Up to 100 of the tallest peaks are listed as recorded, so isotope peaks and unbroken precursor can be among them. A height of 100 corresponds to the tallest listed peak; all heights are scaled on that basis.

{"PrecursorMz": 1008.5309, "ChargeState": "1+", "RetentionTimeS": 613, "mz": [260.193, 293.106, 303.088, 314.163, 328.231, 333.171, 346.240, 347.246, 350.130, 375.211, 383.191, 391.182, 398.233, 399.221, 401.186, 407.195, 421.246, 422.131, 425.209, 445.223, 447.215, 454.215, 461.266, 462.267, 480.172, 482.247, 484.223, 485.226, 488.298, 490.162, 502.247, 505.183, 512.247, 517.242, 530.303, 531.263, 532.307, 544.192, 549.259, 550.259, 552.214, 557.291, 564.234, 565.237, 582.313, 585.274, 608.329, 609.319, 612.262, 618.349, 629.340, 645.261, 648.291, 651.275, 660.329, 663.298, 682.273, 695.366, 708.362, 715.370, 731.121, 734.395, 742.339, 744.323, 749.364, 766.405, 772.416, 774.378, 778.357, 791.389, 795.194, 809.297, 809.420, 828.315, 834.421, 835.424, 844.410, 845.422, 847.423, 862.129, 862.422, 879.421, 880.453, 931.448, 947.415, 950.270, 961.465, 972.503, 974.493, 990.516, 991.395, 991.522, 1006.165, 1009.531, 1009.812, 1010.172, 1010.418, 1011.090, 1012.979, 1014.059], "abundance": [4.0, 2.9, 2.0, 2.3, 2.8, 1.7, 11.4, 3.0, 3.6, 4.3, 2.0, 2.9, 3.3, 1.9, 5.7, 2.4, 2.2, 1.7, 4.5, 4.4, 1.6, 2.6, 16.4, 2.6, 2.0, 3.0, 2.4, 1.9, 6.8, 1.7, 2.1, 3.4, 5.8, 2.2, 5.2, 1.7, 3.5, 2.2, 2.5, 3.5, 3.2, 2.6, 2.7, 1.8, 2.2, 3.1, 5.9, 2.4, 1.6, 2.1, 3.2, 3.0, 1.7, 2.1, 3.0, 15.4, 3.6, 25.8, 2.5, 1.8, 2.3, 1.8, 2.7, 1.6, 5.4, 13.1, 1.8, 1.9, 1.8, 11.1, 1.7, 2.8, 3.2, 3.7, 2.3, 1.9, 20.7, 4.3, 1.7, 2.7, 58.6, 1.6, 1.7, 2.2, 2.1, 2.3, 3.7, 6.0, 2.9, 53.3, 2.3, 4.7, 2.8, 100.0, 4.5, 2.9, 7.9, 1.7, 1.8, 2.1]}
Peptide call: EIASFDKAK
Reliability: secure, 99%
Chemical formula: C45H73N11O15
Calculated monoisotopic mass: 1007.5288 Da
Bond coverage: 7 of 8
Organism: Homo sapiens
Neutral mass: 1007.524 Da
Fragment ions: b3+ (314.16); y3-H2O+ (328.23); y3+ (346.24); y3+ 13C (347.25); int(SFD) (350.13); b4-H2O+ (383.19); y4+ (461.27); y4+ 13C (462.27); y5+ (608.33); b6+ (663.30); y6+ (695.37); y7-NH3+ (749.36); y7+ (766.41); b7-NH3+ (774.38); b7+ (791.39); a8+ (834.42); a8+ 13C (835.42); b8-H2O+ (844.41); b8-H2O+ 13C (845.42); b8+ (862.42); prec-H2O+ (990.52); prec-H2O+ 13C (991.52)

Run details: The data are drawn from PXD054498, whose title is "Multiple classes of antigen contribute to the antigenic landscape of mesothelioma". The sample was taken from Homo sapiens. Conditions of this sample: material: pleural effusion cells; clinical group: epithelioid malignant pleural mesothelioma; extract: HLA class I peptides (W6/32 immunoprecipitation). Proteolytic digestion was not part of the sample preparation. Instrument for these spectra: Bruker Daltonics timsTOF series.